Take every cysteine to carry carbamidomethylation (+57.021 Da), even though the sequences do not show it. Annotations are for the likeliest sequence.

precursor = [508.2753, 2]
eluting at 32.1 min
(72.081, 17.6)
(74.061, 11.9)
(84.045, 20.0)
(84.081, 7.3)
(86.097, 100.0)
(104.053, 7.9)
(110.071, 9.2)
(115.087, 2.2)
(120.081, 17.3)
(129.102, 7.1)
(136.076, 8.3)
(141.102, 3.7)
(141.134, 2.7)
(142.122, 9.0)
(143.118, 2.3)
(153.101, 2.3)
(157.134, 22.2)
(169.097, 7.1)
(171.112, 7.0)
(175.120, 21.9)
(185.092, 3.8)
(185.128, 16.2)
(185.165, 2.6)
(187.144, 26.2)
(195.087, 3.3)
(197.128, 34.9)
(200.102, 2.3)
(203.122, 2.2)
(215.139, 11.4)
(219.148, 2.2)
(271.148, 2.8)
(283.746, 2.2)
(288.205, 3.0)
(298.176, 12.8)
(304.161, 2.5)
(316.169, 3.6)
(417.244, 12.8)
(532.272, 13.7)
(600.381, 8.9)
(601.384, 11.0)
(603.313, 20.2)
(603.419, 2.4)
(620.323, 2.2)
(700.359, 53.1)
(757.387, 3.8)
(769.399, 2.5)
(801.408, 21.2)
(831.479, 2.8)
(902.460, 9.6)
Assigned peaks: 175.120 -> y(1) +R | 304.161 -> y(2) +E | 417.244 -> y(3) +L | 532.272 -> y(4) +D | 603.313 -> y(5) +A | 700.359 -> y(6) +P | 801.408 -> y(7) +T | 902.460 -> y(8) +T | 215.139 -> b(2) +IT | 197.128 -> b(2)-H2O | 298.176 -> b(3)-H2O | 187.144 -> a(2) | 141.102 -> internal-PA-CO | 169.097 -> internal-PA | 74.061 -> imm T | 84.045 -> imm E-H2O | 86.097 -> imm L/I
Rank 1: ITTPADLER - almost certain
PTMs: none | Elemental formula: C43H74N12O16 | Monoisotopic mass: 1014.5346 Da | Bond coverage: 8 of 8 | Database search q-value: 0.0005

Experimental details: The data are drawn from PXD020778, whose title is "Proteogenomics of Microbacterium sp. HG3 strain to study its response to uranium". The sample under study is from Microbacterium sp. The digesting enzyme was trypsin. The experiment used Q Exactive HF as its mass spectrometer.